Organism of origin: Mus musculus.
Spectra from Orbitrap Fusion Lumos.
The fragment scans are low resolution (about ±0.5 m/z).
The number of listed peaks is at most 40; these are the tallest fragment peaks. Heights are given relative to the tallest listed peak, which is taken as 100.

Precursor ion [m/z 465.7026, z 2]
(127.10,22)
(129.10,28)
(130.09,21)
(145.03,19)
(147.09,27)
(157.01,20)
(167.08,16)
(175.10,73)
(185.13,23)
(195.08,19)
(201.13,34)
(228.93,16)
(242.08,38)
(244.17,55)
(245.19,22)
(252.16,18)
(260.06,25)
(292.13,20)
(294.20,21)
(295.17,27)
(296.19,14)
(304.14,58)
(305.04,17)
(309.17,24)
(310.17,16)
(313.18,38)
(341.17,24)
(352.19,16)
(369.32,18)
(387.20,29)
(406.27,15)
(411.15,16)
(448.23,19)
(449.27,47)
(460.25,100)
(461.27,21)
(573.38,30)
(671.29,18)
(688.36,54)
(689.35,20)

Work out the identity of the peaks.
147.09 y1 +K, 244.17 y2 +P, 411.15 y3 +S(+79.97), 671.29 y5 +LF, 145.03 b2 +GS, 260.06 b3 +D, 129.10 y1-H2O, 313.18 y3-H3PO4, 460.25 y4-H3PO4, 573.38 y5-H3PO4, 688.36 y6-H3PO4, 127.10 b2-H2O, 242.08 b3-H2O, 461.27 y4-H3PO4 isotope, 689.35 y6-H3PO4 isotope

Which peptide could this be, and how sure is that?
GSDLFS(+79.97)PK
Assignment confidence: 99%

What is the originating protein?
Vacuolar protein sorting-associated protein 45 (Vps45, P97390), residues 436 to 443.

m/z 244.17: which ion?
m/z 244.17 is labelled y2, which refers to the last 2 residues (PK), charge 1+.

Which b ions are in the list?
b2 and b3.